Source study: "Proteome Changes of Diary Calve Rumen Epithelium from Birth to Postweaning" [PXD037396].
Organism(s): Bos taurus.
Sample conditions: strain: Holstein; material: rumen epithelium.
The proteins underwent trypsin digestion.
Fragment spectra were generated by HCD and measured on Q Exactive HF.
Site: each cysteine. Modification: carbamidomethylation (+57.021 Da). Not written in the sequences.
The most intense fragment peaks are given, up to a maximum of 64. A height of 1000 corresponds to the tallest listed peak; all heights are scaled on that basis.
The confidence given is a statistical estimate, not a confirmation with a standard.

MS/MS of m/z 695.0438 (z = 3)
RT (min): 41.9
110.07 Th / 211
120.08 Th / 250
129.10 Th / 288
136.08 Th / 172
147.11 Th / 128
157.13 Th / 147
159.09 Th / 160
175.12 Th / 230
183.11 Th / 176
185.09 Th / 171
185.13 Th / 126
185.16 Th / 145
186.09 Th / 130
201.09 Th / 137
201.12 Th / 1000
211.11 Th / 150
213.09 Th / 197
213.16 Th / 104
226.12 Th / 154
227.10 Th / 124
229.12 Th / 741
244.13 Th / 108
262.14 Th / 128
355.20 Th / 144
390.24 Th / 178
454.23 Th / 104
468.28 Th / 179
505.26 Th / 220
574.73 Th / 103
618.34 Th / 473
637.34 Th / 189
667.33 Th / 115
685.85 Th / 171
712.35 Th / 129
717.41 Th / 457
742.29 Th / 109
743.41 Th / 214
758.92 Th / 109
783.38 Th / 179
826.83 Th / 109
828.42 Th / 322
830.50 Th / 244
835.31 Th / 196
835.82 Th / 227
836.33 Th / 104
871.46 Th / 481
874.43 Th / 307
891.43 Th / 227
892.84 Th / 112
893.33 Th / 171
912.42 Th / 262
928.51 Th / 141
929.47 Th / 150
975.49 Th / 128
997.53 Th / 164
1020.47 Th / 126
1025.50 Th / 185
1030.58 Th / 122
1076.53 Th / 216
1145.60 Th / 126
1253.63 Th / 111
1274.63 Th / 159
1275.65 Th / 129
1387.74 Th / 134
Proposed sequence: EVLPEKIQ[Deamidated]DAEIVLDKDK
Posterior probability: 0.90
Not ruled out: -
Modified residues: deamidation on Q8 | Formula: C92H155N21O33 | Bond coverage: 13 of 17 | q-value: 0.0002 | Source protein: BPI fold containing family A, member 2C (BSP30C, Q0PH99) | Position in protein: 72-89 | Species: Bos taurus
Assigned peaks: 147.11 = y1; 262.14 = y2; 390.24 = y3; 505.26 = y4; 618.34 = y5; 717.41 = y6; 830.50 = y7; 1030.58 = y9; 1145.60 = y10; 1274.63 = y11; 1387.74 = y12; 871.46 = y15++; 229.12 = b2; 1253.63 = b11; 129.10 = y1-H2O; 244.13 = y2-H2O; 685.85 = y12-NH3++; 211.11 = b2-H2O; 201.12 = a2; 355.20 = internal PEK; 468.28 = internal LPEK; 712.35 = internal PEKIQ[Deamidated]D